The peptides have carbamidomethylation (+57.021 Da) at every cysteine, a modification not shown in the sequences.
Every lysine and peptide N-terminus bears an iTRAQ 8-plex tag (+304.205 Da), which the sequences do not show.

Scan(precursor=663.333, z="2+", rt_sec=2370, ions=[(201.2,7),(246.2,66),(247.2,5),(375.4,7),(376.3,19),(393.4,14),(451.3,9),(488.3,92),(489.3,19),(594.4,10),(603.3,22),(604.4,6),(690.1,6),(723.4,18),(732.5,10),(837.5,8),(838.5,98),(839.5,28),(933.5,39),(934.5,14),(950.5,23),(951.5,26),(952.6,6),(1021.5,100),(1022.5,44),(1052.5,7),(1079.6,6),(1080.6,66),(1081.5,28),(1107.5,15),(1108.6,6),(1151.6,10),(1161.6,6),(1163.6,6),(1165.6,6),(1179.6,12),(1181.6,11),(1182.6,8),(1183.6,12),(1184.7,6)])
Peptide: AW(diox)EDLEAR
How sure: probable, 90%
Mods: dioxidation on W2 | Explained intensity: 67% | Cleavages seen: 7 of 7 | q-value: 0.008 | Protein: Centrosomal protein 170B (Cep170b, D4A1G8) | Neutral mass: 1324.651 Da
Identified fragments:
  246.2 y2
  375.4 y3
  376.3 b1
  488.3 y4
  489.3 y4 isotope
  594.4 b2
  603.3 y5
  604.4 y5 isotope
  723.4 b3
  732.5 y6
  838.5 b4
  839.5 b4 isotope
  933.5 b5-H2O
  934.5 b5-H2O isotope
  950.5 y7
  951.5 b5
  952.6 b5 isotope
  1080.6 b6
  1081.5 b6 isotope
  1151.6 b7

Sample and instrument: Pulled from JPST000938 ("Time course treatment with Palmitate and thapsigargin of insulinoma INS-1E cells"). In terms of species, the sample is from Rattus rattus. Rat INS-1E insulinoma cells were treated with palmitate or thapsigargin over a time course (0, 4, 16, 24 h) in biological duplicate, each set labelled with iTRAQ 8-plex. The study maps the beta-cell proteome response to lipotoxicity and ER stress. Recorded for this sample: material: INS-1E insulinoma cells; strain: INS-1E. Cleavage enzyme: trypsin. The instrument in this experiment was LTQ Orbitrap Velos; ions were fragmented by CID. Low-resolution MS/MS; allow 0.5 m/z on fragment masses.